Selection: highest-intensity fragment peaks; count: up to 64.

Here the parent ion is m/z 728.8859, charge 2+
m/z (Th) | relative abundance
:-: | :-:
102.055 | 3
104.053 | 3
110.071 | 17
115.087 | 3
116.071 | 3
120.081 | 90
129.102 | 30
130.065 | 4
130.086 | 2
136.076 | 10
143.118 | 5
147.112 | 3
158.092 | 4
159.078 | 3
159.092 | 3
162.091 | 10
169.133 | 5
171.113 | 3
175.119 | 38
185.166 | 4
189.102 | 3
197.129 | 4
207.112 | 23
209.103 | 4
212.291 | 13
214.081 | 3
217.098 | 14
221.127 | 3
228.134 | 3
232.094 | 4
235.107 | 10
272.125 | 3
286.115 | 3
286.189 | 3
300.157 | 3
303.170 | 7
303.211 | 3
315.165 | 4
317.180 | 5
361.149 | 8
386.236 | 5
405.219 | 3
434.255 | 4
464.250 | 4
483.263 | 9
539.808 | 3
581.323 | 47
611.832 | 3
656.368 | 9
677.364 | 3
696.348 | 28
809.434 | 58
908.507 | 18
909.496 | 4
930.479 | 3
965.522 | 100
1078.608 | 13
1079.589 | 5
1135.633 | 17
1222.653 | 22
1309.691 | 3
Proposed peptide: FSSGLGVLDFMKR (prob. 99%)
Modified residues: none
Formula: C66H105N17O18S
Calculated mass: 1455.7544 Da
Identified fragments: y8 at 965.522; imm(F) at 120.081; y6 at 809.434; y4 at 581.323; y1 at 175.119; y5 at 696.348; a2 at 207.112; y11 at 1222.653; y7 at 908.507; y10 at 1135.633; b2-H2O at 217.098; y9 at 1078.608; b2 at 235.107; y8++ at 483.263; b4-H2O at 361.149; int GL-CO at 143.118; y3 at 434.255; int SSG at 232.094; int SGLG at 315.165; y1-NH3 at 158.092; y2 at 303.211; y12 at 1309.691; int SSG-H2O at 214.081; int GL at 171.113; y11++ at 611.832; y2-NH3 at 286.189; imm(M) at 104.053; y9++ at 539.808; int GLG at 228.134; y6++ at 405.219

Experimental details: The sample was taken from Hyphomicrobium sp. MC8b. The digest was prepared with trypsin. Tandem mass spectra were obtained on Q Exactive HF.